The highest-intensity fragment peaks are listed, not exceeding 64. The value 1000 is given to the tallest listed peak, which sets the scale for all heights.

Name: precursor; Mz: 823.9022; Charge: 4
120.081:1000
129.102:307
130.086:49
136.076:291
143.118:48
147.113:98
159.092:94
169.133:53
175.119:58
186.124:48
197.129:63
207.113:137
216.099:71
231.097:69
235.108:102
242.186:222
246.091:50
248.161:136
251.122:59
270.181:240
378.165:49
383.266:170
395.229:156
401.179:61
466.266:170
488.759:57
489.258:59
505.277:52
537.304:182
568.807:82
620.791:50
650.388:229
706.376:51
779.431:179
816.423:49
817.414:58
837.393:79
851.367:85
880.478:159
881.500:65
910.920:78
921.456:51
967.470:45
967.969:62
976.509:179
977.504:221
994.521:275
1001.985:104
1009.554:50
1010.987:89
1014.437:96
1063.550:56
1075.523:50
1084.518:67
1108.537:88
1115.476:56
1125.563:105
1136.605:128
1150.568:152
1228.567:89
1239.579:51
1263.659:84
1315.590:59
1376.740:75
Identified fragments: 147.113 (y1), 248.161 (y2), 395.229 (y3), 466.266 (y4), 537.304 (y5), 650.388 (y6), 779.431 (y7), 880.478 (y8), 994.521 (y9), 1125.563 (y10), 235.108 (b2), 851.367 (b8), 1014.437 (b9), 1115.476 (b10), 1228.567 (b11), 1315.590 (b12), 837.393 (b15++), 910.920 (b16++), 967.470 (b17++), 1010.987 (b18++), 1084.518 (b19++), 129.102 (y1-H2O), 130.086 (y1-NH3), 976.509 (y9-H2O), 488.759 (y9-H2O++), 1108.537 (y10-NH3), 1001.985 (b18-H2O++), 1075.523 (b19-H2O++), 207.113 (a2), 186.124 (int GK), 216.099 (int NT), 231.097 (int TE), 246.091 (int MN), 378.165 (int TEF), 120.081 (immonium F), 136.076 (immonium Y), 489.258 (y9-H2O++ iso1), 967.969 (b17++ iso1), 977.504 (y9-H2O iso1)
Call: YAGKD[Dehydrated]GYNYTLSKTEFLSFMNTELAAFTK, 80%
Precursor neutral mass: 3291.580 Da

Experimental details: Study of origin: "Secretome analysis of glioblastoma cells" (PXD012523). Biological source: Homo sapiens. Experimental condition: strain: LN308 glioblastoma cell line; material: conditioned medium (secretome); medium: serum-free DMEM; extract: ethanol-precipitated proteins, tryptic digest. Digest: trypsin. MS2 spectra: HCD, acquired on Q Exactive.